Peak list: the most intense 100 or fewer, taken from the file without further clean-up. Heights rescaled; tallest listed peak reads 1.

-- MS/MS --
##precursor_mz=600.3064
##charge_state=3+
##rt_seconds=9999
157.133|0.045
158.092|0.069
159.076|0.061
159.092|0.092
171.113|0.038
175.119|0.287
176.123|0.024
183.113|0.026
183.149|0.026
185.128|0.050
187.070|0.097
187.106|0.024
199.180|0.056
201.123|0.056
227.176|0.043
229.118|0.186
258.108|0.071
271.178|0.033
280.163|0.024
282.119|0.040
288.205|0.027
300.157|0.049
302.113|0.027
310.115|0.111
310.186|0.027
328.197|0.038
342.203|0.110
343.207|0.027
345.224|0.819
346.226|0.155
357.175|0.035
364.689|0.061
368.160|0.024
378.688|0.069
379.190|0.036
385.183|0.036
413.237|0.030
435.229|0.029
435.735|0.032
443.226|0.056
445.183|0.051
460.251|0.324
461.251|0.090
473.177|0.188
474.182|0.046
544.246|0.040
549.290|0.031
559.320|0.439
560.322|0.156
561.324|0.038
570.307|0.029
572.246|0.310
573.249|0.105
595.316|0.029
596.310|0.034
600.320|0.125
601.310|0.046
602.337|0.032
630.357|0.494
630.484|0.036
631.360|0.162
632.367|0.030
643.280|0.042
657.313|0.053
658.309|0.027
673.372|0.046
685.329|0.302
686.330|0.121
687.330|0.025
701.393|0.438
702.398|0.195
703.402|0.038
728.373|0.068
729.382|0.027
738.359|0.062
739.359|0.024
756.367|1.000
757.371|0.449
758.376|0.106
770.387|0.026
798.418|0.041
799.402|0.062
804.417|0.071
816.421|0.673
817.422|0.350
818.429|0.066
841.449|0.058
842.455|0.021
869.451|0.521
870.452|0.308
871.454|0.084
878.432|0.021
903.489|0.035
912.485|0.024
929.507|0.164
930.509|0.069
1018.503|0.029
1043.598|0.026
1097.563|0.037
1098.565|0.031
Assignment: QAGGAPIWDVMAQWLR
Probability: 90%
Chemical formula: C82H123N23O21S
Theoretical neutral mass: 1797.8985 Da
Precursor error: -0.6 ppm
Backbone bonds with an ion: 9 of 15
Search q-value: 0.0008
Species: Cupriavidus metallidurans
Measured neutral mass: 1797.897 Da
Order taken from the database: Q1-A5, P6-I7, Q13-W14
Peaks accounted for: y1-17 at 158.092, imm(W) at 159.092, y1 at 175.119, y1 M+1 at 176.123, y2-17 at 271.178, y2 at 288.205, b5-17 at 368.160, b5 at 385.183, b7 at 595.316, y4 at 602.337, y5 at 673.372, y6 at 804.417, b9-18 at 878.432, y7 at 903.489, y8 at 1018.503

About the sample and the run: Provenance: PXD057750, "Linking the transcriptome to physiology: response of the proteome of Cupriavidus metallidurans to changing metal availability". Organism(s): Cupriavidus metallidurans CH34. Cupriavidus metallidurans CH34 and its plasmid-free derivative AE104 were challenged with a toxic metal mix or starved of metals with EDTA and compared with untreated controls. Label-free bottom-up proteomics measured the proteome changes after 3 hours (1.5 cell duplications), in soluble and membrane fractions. Experimental condition: medium: Tris-buffered mineral salt medium with sodium gluconate. Proteins were subjected to digestion with trypsin. Run on Orbitrap Exploris 480, fragmented with HCD.